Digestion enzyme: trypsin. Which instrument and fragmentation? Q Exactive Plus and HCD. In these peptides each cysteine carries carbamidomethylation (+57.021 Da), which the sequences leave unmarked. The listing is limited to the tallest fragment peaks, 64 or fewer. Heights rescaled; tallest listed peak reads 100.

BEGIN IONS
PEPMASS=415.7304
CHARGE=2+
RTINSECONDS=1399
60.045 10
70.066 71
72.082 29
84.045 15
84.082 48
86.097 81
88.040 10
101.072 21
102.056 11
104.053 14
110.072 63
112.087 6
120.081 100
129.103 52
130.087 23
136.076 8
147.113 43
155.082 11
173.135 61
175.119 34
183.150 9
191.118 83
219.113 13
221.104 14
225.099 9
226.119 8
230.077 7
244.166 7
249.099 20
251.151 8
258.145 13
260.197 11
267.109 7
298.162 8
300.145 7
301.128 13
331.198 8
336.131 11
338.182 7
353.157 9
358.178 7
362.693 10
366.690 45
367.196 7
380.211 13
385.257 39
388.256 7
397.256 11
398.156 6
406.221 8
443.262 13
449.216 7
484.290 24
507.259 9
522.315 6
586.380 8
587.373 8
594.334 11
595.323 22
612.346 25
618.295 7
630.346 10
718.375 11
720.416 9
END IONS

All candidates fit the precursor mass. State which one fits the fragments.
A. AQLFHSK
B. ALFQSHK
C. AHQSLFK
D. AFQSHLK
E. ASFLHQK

The answer is D.

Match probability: 0.99
Assigned peaks: y1 147.113; y2 260.197; y3 397.256; y4 484.290; y5 612.346; y6++ 380.211; b2 219.113; y1-H2O 129.103; y1-NH3 130.087; y5-H2O 594.334; y5-NH3 595.323; y5-NH3++ 298.162; a2 191.118; internal SH 225.099; internal HL 251.151; internal SHL 338.182; internal QSH 353.157; immonium S 60.045; immonium Q-NH3 84.045; immonium K-NH3 84.082; immonium L/I 86.097; immonium Q 101.072; immonium H 110.072; immonium F 120.081